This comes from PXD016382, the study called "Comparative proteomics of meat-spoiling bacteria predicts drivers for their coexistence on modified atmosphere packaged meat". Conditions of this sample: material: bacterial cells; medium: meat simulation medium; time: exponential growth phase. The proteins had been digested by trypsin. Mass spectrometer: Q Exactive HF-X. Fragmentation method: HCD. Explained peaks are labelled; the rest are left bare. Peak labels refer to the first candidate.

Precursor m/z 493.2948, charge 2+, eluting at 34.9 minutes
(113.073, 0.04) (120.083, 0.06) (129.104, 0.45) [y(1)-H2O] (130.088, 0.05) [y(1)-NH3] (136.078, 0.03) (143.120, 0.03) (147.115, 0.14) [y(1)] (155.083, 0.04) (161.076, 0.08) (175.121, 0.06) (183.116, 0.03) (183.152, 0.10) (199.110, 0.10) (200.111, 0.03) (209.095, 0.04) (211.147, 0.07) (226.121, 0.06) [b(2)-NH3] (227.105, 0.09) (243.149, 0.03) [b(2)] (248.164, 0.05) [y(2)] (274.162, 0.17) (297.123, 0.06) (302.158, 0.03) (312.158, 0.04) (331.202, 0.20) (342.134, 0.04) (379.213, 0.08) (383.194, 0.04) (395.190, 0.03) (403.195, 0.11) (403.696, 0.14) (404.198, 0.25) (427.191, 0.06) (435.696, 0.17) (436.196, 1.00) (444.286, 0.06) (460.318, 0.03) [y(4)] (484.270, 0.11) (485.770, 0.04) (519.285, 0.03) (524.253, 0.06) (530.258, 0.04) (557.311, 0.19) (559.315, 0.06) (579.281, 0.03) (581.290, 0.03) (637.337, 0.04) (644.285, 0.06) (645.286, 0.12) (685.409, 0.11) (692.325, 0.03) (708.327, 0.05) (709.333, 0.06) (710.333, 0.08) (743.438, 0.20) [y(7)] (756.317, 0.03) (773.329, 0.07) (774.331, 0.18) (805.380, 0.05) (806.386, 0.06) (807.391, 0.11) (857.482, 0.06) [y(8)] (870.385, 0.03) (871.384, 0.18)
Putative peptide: KNPADVLTK 0.80; alternatively none of these 0.20
Observed mass: 984.575 Da